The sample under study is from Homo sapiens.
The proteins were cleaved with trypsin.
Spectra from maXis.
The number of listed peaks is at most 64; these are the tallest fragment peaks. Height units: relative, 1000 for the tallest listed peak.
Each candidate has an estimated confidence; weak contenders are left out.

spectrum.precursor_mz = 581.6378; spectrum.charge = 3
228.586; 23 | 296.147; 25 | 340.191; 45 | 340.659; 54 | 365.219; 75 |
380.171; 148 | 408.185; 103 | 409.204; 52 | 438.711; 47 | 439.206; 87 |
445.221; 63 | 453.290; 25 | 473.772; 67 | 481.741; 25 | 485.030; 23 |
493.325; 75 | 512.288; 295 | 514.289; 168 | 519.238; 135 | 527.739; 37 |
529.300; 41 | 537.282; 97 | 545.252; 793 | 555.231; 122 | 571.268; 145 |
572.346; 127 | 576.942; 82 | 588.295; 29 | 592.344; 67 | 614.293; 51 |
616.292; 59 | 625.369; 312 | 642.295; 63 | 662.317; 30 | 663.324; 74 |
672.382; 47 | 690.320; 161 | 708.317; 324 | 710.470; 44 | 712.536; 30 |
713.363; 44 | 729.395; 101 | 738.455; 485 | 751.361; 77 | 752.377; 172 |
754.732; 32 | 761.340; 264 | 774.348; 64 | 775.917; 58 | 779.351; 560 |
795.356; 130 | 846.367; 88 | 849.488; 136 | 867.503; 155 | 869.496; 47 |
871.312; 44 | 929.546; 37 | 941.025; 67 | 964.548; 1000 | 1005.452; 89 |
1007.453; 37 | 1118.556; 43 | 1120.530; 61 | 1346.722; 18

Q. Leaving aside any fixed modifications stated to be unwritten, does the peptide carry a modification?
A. The answer is no.

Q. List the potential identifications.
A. HPYFYAPELLFFAK
Assignment confidence: confident

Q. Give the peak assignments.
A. y3 at 365.219, b3-H2O at 380.171, b7++ at 438.711, y8-H2O++ at 473.772, y4 at 512.288, b4 at 545.252, y5 at 625.369, int(PYFYA) at 642.295, b5 at 708.317, y6 at 738.455, a6 at 751.361, b6-H2O at 761.340, b6 at 779.351, y7-H2O at 849.488, y7 at 867.503, y8 at 964.548, b8 at 1005.452

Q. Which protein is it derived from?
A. Albumin (ALB, P02768), residues 170 to 183.

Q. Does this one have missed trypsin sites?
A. There are none.